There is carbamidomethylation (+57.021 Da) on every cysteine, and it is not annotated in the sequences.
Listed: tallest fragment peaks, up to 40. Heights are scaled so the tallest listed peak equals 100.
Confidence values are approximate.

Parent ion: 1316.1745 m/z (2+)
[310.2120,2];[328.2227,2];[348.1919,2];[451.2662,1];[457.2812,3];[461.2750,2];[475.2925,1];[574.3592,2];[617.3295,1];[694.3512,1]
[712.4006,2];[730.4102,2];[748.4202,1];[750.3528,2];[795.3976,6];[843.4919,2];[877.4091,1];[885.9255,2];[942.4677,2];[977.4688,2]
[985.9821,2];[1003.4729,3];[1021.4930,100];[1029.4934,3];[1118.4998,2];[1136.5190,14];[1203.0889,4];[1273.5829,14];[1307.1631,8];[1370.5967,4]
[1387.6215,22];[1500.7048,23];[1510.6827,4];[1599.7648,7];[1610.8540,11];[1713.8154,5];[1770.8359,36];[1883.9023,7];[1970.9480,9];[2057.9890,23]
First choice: IITFVSSIGNVINHDPETNEYLR, confident
Molecular formula: C117H183N31O38
Calculated monoisotopic mass: 2630.3340 Da
Mass error: +0.2 ppm
Matched intensity: 94%
Cleavages seen: 17 of 22
Protein: Alpha-1,4 glucan phosphorylase (PPAR00522_LOCUS10682, A0A7S0V133)
Neutral mass: 2630.334 Da
Order not shown by the fragments: P16-E17, N19-E20, Y21-R23
Peak annotations:
mz,ion
310.2120,b3-H2O+
328.2227,b3+
348.1919,internal TFV
451.2662,y3+
457.2812,b4-H2O+
461.2750,internal ITFV
475.2925,b4+
574.3592,b5+
694.3512,y5+
730.4102,b7-H2O+
748.4202,b7+
795.3976,y6+
843.4919,b8-H2O+
877.4091,y15-NH3++
885.9255,y15++
942.4677,y16++
977.4688,y17-NH3++
985.9821,y17++
1021.4930,y8+
1029.4934,y18++
1118.4998,y9-H2O+
1136.5190,y9+
1203.0889,y21++
1273.5829,y10+
1307.1631,p-H2O++
1370.5967,y11-NH3+
1387.6215,y11+
1500.7048,y12+
1599.7648,y13+
1610.8540,b15+
1713.8154,y14+
1770.8359,y15+
1970.9480,y17+
2057.9890,y18+

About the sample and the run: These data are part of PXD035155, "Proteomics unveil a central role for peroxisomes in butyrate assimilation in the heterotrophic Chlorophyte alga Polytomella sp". The biological material was derived from Polytomella sp. SAG 198.80. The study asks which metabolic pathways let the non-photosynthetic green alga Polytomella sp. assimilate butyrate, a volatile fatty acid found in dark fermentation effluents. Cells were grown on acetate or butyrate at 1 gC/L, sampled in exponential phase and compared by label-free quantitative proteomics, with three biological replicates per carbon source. Recorded for this sample: strain: SAG 198.80; material: cells; medium: HAP medium with acetate (1 gC/L); time: exponential growth phase. The protease used was trypsin. The instrument used was Q Exactive HF.